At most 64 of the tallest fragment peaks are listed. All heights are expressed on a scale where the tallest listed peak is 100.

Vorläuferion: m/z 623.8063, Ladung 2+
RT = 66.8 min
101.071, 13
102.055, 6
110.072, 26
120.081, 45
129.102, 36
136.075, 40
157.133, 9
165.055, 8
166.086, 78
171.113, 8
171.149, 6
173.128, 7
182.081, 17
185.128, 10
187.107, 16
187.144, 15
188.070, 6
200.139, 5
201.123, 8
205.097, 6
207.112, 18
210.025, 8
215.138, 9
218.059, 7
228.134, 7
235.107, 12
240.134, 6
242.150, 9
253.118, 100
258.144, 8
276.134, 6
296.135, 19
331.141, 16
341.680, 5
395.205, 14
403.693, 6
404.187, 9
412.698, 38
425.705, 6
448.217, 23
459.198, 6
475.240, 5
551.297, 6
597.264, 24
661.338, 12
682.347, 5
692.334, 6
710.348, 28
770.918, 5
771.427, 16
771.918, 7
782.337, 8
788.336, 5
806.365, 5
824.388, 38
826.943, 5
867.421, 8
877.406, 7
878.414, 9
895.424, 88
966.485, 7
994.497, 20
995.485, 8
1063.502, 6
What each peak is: imm. H at 110.072, imm. F at 120.081, y(1) at 166.086, int AV at 171.113, int VS at 187.107, int IN-CO at 200.139, int IN at 228.134, y(2)-H2O at 235.107, int AVS-H2O at 240.134, y(2) at 253.118, int AVS at 258.144, b(3) at 296.135, b(4) at 395.205, b(8)-H2O++ at 403.693, b(8)-NH3++ at 404.187, b(8)++ at 412.698, b(9)++ at 448.217, b(6) at 597.264, a(7) at 682.347, b(7)-H2O at 692.334, b(7) at 710.348, b(8) at 824.388, b(9) at 895.424, b(10) at 994.497
Candidate peptides: {"TGHVSDINAVSF": "99%"}
PTMs: none
Elemental formula: C54H83N15O19
Intensity explained: 61%
Backbone bonds with an ion: 8 of 11
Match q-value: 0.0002
Species: Homo sapiens
Stretches of unproven order: T1-H3, S5-D6

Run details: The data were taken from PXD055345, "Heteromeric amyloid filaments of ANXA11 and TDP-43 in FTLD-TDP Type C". The sample originates from Homo sapiens. Experimental condition: material: prefrontal cortex, sarkosyl-insoluble filament extract; clinical group: FTLD-TDP type C; extract: sarkosyl-insoluble, chymotrypsin digest; fraction: 2. Digested with chymotrypsin. Run on Q Exactive Plus, fragmented with HCD.